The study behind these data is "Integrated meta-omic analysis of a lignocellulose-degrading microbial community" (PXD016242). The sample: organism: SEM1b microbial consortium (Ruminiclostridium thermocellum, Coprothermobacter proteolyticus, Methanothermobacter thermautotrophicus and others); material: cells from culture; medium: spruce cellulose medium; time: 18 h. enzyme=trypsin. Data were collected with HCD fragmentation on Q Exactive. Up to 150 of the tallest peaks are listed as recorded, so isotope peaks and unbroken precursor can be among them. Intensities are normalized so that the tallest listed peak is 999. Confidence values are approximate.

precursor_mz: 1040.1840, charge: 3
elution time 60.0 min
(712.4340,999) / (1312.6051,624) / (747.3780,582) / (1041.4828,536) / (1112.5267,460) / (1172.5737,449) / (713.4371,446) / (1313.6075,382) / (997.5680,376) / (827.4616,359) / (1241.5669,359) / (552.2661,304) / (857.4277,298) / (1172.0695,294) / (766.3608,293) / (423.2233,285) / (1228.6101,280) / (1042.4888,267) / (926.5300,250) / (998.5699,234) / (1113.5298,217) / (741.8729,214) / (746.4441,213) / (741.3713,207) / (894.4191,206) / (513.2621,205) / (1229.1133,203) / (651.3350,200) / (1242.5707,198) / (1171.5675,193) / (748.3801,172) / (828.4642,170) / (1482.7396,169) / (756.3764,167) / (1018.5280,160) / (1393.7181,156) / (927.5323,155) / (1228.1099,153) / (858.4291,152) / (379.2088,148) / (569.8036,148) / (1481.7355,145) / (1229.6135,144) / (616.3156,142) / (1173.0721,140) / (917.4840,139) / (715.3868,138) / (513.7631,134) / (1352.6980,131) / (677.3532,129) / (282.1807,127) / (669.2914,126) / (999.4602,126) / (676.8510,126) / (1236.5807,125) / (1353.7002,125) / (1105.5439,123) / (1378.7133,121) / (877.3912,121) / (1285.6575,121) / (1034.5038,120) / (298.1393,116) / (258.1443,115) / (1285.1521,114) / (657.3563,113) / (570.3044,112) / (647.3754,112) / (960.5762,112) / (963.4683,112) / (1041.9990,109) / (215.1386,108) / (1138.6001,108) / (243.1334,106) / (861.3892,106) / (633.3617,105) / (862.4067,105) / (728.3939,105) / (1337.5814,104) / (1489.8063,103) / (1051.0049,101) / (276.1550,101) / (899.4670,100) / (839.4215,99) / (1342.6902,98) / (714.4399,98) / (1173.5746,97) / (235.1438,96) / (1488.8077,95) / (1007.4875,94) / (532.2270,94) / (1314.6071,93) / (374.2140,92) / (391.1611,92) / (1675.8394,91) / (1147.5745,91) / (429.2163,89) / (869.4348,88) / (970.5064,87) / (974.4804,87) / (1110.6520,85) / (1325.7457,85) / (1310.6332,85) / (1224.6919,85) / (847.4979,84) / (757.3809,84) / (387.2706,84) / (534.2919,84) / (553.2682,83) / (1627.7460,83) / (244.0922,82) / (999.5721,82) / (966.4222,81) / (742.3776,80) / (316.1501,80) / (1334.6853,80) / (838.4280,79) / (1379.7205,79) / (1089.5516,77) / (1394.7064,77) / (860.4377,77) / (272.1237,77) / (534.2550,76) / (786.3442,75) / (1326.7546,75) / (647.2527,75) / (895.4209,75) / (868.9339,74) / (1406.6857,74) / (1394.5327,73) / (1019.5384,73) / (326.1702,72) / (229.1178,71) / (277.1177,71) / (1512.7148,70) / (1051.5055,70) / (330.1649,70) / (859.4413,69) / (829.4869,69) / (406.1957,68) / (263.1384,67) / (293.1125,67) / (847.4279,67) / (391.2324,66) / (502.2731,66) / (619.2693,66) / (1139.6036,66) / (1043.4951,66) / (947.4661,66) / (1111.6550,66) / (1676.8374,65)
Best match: VKEYLLTLSDSELDSIAEAFQDVEFEK
Conf.: 99%
Modified residues: none | Calculated monoisotopic mass: 3117.5282 Da | Intensity explained: 28% | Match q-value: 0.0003 | Protein: Digeranylgeranylglycerophospholipid reductase 1 (MTH_277, O26377) | Residues: 346-372 | Protein's organism: Methanothermobacter thermautotrophicus | Residues the ladder does not order: V1-L5, S9-E12, A19-F20, E26-K27
Identified fragments: y(2)-H2O 258.1443; int AEA 272.1237; y(2) 276.1550; int LSD-H2O 298.1393; int LSD 316.1501; y(5)^2 326.1702; int SEL 330.1649; int FQD 391.1611; y(3)-NH3 406.1957; y(3) 423.2233; y(4)-H2O 534.2550; int KEYL 534.2919; y(4) 552.2661; y(4)+i 553.2682; b(5) 633.3617; y(5) 651.3350; b(6) 746.4441; y(6) 766.3608; b(7)-H2O 829.4869; b(15)-H2O^2 838.4280; b(15)^2 847.4279; b(7) 847.4979; y(15)-NH3^2 862.4067; y(7)-NH3 877.3912; y(7) 894.4191; y(7)+i 895.4209; b(8) 960.5762; precursor-NH3^3 1034.5038; y(9) 1112.5267; y(9)+i 1113.5298; y(10) 1241.5669; y(10)+i 1242.5707; y(11) 1312.6051; y(11)+i 1313.6075; y(11)+2i 1314.6071; b(12) 1378.7133; b(12)+i 1379.7205; y(13) 1512.7148; y(14) 1627.7460; b(15)-H2O 1675.8394; b(15)-H2O+i 1676.8374